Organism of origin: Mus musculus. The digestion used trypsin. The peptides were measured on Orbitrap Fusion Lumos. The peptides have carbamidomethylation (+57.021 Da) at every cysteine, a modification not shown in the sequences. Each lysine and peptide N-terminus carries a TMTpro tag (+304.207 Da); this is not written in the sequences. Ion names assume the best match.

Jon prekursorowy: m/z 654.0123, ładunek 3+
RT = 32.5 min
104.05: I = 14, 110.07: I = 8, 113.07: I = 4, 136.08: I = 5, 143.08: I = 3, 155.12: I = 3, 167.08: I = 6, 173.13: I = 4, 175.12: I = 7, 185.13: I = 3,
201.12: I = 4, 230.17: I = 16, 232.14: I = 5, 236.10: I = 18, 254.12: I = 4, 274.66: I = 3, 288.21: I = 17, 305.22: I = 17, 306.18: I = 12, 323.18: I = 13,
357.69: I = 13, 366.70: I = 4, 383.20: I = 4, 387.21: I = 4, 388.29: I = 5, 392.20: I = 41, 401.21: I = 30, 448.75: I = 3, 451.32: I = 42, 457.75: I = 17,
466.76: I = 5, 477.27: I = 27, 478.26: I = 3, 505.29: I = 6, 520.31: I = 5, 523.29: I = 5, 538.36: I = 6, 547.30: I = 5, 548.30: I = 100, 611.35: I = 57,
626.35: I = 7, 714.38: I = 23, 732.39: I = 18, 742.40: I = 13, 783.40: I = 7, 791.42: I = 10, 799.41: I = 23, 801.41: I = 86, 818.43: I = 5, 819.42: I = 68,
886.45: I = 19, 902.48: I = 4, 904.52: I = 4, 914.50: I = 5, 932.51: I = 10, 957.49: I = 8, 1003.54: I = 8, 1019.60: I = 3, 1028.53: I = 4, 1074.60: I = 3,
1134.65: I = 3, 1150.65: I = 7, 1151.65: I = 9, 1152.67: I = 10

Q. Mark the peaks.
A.
451.32,y1 +K
611.35,y2 +C
306.18,y2^2+
742.40,y3 +M
799.41,y4 +G
886.45,y5 +S
957.49,y6 +A
1028.53,y7 +A
477.27,b2 +GD
548.30,b3 +A
732.39,b5 +PS
819.42,b6 +S
932.51,b7 +L
1003.54,b8 +A
714.38,b5-H2O
801.41,b6-H2O
914.50,b7-H2O
520.31,a3
791.42,a6
904.52,a7
143.08,internal AA
173.13,internal SL-CO
185.13,internal LA
201.12,internal SL
104.05,imm. M
305.22,whole tag

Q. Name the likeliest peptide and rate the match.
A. GDAPSSLAASGMCK
Match confidence: very strong, 99%
Runners-up: none